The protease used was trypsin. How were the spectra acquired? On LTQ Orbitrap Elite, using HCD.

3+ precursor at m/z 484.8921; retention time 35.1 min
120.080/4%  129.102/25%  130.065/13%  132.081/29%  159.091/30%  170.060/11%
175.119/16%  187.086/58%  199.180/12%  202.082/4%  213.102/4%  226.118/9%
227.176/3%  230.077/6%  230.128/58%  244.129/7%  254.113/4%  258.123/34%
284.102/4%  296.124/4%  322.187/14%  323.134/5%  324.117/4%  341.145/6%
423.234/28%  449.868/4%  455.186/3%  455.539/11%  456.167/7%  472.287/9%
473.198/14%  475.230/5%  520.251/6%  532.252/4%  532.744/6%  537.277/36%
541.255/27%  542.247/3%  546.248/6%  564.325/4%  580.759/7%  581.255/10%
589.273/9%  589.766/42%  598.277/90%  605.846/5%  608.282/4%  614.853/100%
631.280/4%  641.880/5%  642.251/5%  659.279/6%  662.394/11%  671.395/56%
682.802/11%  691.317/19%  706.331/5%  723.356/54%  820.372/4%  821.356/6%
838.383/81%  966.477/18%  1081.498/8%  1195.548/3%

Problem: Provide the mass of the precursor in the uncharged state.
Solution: 1451.654 Da, obtained as 3 × (m/z − 1.00728).

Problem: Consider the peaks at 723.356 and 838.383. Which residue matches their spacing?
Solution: Between the peaks lies a gap of 115.027, matching aspartate (D), for which the residue mass is 115.027.

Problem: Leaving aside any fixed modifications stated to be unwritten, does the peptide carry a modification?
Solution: No reportable modification.

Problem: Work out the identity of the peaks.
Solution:
120.080 → immonium F
159.091 → immonium W
175.119 → y1
202.082 → internal ND-CO
230.077 → internal ND
230.128 → a2
244.129 → internal DK
258.123 → b2
322.187 → y2
423.234 → y3
473.198 → internal NDKD
475.230 → y7-NH3++
520.251 → y4-NH3
532.252 → y8-H2O++
532.744 → y8-NH3++
537.277 → y4
541.255 → y8++
589.273 → y9-H2O++
589.766 → y9-NH3++
598.277 → y9++
682.802 → y10-NH3++
691.317 → y10++
706.331 → y5-NH3
723.356 → y5
820.372 → y6-H2O
821.356 → y6-NH3
838.383 → y6
966.477 → y7
1081.498 → y8
1195.548 → y9

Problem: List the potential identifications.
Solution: {"AWNDKDWNTFR": "99%"}

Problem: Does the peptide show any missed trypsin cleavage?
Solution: 1; cleavage was missed after K5.

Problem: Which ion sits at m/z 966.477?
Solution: m/z 966.477 = y7; the last 7 residues (KDWNTFR), charge 1+.

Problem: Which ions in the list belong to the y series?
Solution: y1, y2, y3, y4, y5, y6, y7, y8, y9 and y10.